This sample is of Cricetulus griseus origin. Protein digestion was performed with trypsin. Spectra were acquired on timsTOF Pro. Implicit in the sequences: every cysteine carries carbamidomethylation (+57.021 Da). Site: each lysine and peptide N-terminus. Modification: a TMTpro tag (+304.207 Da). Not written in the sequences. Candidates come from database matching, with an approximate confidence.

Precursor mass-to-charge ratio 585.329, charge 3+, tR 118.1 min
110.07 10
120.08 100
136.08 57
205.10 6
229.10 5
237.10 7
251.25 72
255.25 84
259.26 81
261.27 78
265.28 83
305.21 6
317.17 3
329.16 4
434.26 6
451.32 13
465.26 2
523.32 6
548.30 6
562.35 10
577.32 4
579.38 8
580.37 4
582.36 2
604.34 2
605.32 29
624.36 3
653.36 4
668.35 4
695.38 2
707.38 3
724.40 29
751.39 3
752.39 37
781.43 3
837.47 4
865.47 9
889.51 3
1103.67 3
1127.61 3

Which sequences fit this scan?
ENGFIYFQK
Conf.: firm

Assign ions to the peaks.
y1 451.32, y2 579.38, y4 889.51, b1 434.26, b2 548.30, b3 605.32, b4 752.39, b5 865.47, y2-NH3 562.35, a3 577.32, a4 724.40, a5 837.47, immonium F 120.08, immonium Y 136.08, whole tag 305.21

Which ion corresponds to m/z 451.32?
The peak at m/z 451.32 comes from y1, that is, the last residue (K), charge 1+.